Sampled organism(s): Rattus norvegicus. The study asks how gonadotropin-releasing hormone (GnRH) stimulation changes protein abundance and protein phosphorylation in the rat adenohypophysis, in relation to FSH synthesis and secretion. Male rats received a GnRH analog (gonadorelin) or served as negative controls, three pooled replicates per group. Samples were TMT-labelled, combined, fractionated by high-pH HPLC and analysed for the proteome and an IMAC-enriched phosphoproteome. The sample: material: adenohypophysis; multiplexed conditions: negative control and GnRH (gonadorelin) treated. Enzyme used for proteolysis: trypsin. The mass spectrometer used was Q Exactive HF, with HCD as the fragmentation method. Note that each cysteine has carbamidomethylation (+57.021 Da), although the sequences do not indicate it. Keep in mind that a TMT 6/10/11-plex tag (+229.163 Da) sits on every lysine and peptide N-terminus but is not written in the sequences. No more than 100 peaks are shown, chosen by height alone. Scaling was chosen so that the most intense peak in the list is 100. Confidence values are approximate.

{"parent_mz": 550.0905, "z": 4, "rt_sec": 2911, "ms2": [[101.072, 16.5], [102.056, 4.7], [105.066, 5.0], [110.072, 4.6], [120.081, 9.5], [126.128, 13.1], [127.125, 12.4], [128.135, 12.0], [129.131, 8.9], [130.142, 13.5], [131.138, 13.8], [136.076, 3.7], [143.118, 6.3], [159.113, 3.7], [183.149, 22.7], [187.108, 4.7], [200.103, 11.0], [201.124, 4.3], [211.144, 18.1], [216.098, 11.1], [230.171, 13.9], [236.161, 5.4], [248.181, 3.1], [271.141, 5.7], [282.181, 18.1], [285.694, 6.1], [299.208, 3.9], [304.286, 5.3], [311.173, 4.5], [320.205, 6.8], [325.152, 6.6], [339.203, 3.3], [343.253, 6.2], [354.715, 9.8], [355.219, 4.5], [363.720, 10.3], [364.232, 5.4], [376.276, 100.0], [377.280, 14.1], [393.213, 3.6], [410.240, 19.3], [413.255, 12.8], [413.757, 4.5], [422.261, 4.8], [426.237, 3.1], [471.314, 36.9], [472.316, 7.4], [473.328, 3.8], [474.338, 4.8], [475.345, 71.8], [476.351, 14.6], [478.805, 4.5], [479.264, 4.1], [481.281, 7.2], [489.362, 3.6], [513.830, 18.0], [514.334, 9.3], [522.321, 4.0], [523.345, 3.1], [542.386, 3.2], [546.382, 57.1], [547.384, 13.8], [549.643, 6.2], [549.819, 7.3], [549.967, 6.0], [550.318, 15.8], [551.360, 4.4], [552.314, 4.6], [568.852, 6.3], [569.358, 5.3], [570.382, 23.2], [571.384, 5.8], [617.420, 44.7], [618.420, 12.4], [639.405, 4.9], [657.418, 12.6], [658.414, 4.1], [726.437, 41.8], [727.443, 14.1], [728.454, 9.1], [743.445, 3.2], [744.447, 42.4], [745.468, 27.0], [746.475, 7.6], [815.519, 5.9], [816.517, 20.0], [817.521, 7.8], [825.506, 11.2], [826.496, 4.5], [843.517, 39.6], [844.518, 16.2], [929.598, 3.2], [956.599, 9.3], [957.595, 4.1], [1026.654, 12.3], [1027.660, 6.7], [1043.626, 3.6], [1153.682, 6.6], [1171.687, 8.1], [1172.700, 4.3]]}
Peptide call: LQVSSVLSQPLAQAAVK
Certainty: 99%
Also possible: none
Modifications: only the fixed ones | Share of listed intensity explained: 79% | Backbone bonds with an ion: 15 of 16 | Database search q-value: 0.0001 | Protein match: Dolichyl-diphosphooligosaccharide--protein glycosyltransferase subunit 2 (Rpn2, P25235) | Species: Rattus norvegicus | Precursor neutral mass: 2196.333 Da
Ions assigned: 101.072 -> Imm-Q, 126.128 -> reporter ion, 127.125 -> reporter ion, 128.135 -> reporter ion, 129.131 -> reporter ion, 130.142 -> reporter ion, 131.138 -> reporter ion, 159.113 -> internal VS-CO, 183.149 -> internal PL-CO, 187.108 -> internal VS, 200.103 -> internal AQ, 201.124 -> internal LS, 211.144 -> internal PL, 216.098 -> internal SQ, 230.171 -> cleaved tag, 271.141 -> internal AQA, 282.181 -> internal PLA, 339.203 -> internal QPL, 343.253 -> b1, 376.276 -> y1, 377.280 -> y1 iso1, 410.240 -> internal QPLA, 426.237 -> internal LSQP, 471.314 -> b2, 472.316 -> b2 iso1, 475.345 -> y2, 476.351 -> y2 iso1, 481.281 -> internal PLAQA, 513.830 -> y8^2, 514.334 -> y8^2 iso1, 542.386 -> a3, 546.382 -> y3, 547.384 -> y3 iso1, 552.314 -> internal PLAQAA, 570.382 -> b3, 571.384 -> b3 iso1, 617.420 -> y4, 618.420 -> y4 iso1, 639.405 -> b4-H2O, 657.418 -> b4, 726.437 -> b5-H2O, 727.443 -> b5-H2O iso1, 744.447 -> b5, 815.519 -> a6, 816.517 -> y6, 817.521 -> y6 iso1, 825.506 -> b6-H2O, 826.496 -> b6-NH3, 843.517 -> b6, 844.518 -> b6 iso1, 929.598 -> y7, 956.599 -> b7, 957.595 -> b7 iso1, 1026.654 -> y8, 1027.660 -> y8 iso1, 1043.626 -> b8, 1153.682 -> b9-H2O, 1171.687 -> b9, 1172.700 -> b9 iso1